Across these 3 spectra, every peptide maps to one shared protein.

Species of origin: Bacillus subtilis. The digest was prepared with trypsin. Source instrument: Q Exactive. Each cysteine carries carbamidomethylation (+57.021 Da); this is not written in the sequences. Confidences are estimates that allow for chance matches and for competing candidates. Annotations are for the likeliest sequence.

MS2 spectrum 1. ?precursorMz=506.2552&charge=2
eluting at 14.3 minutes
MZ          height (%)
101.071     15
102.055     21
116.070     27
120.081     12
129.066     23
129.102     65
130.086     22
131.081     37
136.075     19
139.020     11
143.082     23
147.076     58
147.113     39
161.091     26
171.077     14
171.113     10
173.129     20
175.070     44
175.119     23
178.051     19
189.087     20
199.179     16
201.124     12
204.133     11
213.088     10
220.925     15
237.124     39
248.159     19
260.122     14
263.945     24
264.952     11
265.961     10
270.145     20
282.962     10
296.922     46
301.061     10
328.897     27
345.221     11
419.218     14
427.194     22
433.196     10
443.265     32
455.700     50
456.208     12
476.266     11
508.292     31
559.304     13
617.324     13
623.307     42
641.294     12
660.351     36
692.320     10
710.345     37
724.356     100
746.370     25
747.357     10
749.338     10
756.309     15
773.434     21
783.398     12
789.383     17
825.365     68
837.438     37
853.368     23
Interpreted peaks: [(147.113, "y(1)"), (248.159, "y(2)"), (476.266, "y(4)"), (623.307, "y(5)"), (724.356, "y(6)"), (837.438, "y(7)"), (419.218, "y(7)²⁺"), (175.070, "b(2)"), (129.102, "y(1)-H2O"), (130.086, "y(1)-NH3"), (559.304, "y(5)-CH4SO"), (660.351, "y(6)-CH4SO"), (773.434, "y(7)-CH4SO"), (270.145, "b(3)-H2O"), (147.076, "a(2)")]
Call: SSLTM[Oxidation]Q[Deamidated]VTK (secure)

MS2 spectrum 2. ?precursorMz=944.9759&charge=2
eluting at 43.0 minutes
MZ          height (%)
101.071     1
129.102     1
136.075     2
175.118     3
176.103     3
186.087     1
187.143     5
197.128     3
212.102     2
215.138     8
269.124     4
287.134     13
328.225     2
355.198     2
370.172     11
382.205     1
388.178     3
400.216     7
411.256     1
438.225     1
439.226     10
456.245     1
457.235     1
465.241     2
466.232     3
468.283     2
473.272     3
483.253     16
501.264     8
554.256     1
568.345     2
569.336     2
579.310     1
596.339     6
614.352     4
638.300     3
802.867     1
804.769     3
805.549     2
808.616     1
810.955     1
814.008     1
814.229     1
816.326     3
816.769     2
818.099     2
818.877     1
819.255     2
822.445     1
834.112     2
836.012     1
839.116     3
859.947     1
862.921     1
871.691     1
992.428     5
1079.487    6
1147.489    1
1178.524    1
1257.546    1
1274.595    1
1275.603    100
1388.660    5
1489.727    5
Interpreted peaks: [(175.118, "y(1)"), (439.226, "y(3)"), (554.256, "y(4)"), (992.428, "y(8)"), (1079.487, "y(9)"), (1275.603, "y(11)"), (638.300, "y(11)²⁺"), (1388.660, "y(12)"), (1489.727, "y(13)"), (215.138, "b(2)"), (400.216, "b(4)"), (501.264, "b(5)"), (614.352, "b(6)"), (197.128, "b(2)-H2O"), (382.205, "b(4)-H2O"), (483.253, "b(5)-H2O"), (596.339, "b(6)-H2O"), (187.143, "a(2)"), (473.272, "a(5)"), (186.087, "internal-GQ"), (269.124, "internal-TGQ-H2O"), (287.134, "internal-TGQ"), (388.178, "internal-TGQT"), (411.256, "internal-TIPV"), (101.071, "Imm-Q"), (136.075, "Imm-Y")]
Call: ITGQTIPVSGAYFN[Deamidated]YTR (secure)

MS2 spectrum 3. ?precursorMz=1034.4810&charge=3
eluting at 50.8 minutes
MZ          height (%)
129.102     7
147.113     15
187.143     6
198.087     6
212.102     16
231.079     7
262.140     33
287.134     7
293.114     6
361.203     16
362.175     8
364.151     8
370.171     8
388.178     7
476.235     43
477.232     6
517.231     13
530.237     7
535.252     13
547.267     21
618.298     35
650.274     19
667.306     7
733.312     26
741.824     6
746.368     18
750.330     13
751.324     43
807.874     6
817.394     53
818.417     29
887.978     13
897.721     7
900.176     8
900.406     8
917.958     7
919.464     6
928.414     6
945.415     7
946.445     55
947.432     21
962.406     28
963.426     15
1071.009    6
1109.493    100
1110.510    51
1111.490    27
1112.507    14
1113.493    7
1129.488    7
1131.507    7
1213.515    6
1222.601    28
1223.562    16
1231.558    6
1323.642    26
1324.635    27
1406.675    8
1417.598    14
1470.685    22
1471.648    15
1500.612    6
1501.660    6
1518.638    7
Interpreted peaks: [(147.113, "y(1)"), (262.140, "y(2)"), (361.203, "y(3)"), (476.235, "y(4)"), (547.267, "y(5)"), (618.298, "y(6)"), (746.368, "y(7)"), (817.394, "y(8)"), (946.445, "y(9)"), (1109.493, "y(10)"), (1222.601, "y(11)"), (1323.642, "y(12)"), (1470.685, "y(13)"), (287.134, "b(4)"), (388.178, "b(5)"), (535.252, "b(6)"), (650.274, "b(7)"), (751.324, "b(8)"), (962.406, "b(10)"), (1231.558, "b(13)"), (1417.598, "b(15)"), (129.102, "y(1)-H2O"), (530.237, "y(5)-NH3"), (1406.675, "y(13)-CH4SO"), (198.087, "b(3)-H2O"), (370.171, "b(5)-H2O"), (517.231, "b(6)-H2O"), (733.312, "b(8)-H2O"), (1112.507, "b(12)-H2O"), (1113.493, "b(12)-NH3"), (1501.660, "b(16)-NH3"), (212.102, "internal-PN"), (293.114, "internal-YE"), (362.175, "internal-TLM[Oxidation]"), (364.151, "internal-TFD"), (477.232, "internal-LYEA"), (1324.635, "y(12) isotope")]
Call: ASGATFDTPNPATGETLM[Oxidation]TLYEAQAADVDK (secure)

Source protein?
Putative aldehyde dehydrogenase DhaS (dhaS, O34660).

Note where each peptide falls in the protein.
SSLTMQVTK (2-10), ASGATFDTPNPATGETLMTLYEAQAADVDK (32-61), ITGQTIPVSGAYFNYTR (138-154).

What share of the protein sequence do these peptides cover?
Coverage 11% (56/495 residues).